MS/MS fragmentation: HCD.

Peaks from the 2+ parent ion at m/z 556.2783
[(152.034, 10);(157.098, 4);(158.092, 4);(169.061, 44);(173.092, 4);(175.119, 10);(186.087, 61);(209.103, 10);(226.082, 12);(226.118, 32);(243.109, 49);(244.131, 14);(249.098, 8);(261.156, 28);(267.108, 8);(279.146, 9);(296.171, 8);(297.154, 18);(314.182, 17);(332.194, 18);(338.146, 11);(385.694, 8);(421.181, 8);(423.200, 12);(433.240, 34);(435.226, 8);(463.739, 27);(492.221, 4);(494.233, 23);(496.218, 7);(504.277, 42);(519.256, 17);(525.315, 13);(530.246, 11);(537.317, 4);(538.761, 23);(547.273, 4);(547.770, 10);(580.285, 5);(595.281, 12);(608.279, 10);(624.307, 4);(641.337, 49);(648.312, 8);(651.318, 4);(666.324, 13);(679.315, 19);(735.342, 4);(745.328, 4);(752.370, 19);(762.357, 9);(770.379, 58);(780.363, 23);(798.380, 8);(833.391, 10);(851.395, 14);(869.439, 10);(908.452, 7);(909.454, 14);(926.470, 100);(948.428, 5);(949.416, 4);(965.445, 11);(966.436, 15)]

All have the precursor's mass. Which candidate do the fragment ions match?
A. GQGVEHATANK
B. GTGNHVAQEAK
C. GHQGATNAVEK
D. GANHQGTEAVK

GQGVEHATANK (A). Matched b and y ions per candidate: 17 for A, 1 for B, 1 for C and 4 for D.

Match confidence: confident
Assigned peaks: {"int GV": 157.098, "a2": 158.092, "b2-NH3": 169.061, "int AT": 173.092, "b2": 186.087, "int HA": 209.103, "b3-NH3": 226.082, "b3": 243.109, "y2-NH3": 244.131, "int EH-H2O": 249.098, "y2": 261.156, "int EH": 267.108, "y3-H2O": 314.182, "y3": 332.194, "int EHA": 338.146, "y7^2+": 385.694, "int GVEH": 423.200, "y4": 433.240, "y8^2+": 435.226, "y9^2+": 463.739, "y5": 504.277, "y10-NH3^2+": 519.256, "p-H2O^2+": 547.273, "p-NH3^2+": 547.770, "a6": 580.285, "b6": 608.279, "y6-NH3": 624.307, "y6": 641.337, "a7": 651.318, "b7": 679.315, "y7-H2O": 752.370, "b8-H2O": 762.357, "y7": 770.379, "b8": 780.363, "b9-H2O": 833.391, "b9": 851.395, "y9-H2O": 908.452, "y9": 926.470, "b10": 965.445}